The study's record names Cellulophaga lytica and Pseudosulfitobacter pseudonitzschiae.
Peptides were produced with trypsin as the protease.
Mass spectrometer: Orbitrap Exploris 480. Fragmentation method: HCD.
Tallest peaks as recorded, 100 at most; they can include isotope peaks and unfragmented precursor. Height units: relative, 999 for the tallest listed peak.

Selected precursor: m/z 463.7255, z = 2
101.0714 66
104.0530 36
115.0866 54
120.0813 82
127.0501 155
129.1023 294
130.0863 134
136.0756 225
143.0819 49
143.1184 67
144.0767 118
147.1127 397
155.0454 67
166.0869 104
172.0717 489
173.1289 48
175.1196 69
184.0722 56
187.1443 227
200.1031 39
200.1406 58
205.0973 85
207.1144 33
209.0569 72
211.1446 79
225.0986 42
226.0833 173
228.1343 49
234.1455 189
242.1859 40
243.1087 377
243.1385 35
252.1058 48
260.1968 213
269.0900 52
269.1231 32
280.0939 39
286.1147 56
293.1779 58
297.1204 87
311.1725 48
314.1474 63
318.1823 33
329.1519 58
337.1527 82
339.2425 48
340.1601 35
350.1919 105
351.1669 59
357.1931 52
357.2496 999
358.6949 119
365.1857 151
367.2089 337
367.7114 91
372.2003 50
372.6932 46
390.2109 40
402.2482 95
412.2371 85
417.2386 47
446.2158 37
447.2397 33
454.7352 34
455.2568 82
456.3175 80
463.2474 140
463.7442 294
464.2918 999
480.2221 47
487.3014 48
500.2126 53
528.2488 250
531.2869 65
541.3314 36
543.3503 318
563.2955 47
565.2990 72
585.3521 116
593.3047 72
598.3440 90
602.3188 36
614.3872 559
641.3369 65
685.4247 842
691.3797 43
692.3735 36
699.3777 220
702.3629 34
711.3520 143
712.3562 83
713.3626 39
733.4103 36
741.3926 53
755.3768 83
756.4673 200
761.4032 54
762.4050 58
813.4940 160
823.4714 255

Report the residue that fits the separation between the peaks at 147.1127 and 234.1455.
The spacing of 87.0328 matches serine (S), whose residue mass is 87.0320.

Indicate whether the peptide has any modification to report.
None to report.

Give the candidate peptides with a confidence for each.
GNNIYMSK (near certain)

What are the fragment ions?
104.05 (M immonium), 129.10 (y1-H2O), 130.09 (y1-NH3), 136.08 (Y immonium), 144.08 (a2), 147.11 (y1), 155.05 (b2-NH3), 172.07 (b2), 234.15 (y2), 269.09 (b3-NH3), 286.11 (b3), 365.19 (y3), 528.25 (y4), 641.34 (y5), 755.38 (y6)
Likely interfering peptide: NGAAASVPLK, 2+, precursor 464.27. Ions: 243.11 (b3), 260.20 (y2), 314.15 (b4), 357.25 (y3), 456.32 (y4), 543.35 (y5), 614.39 (y6), 685.42 (y7), 756.47 (y8)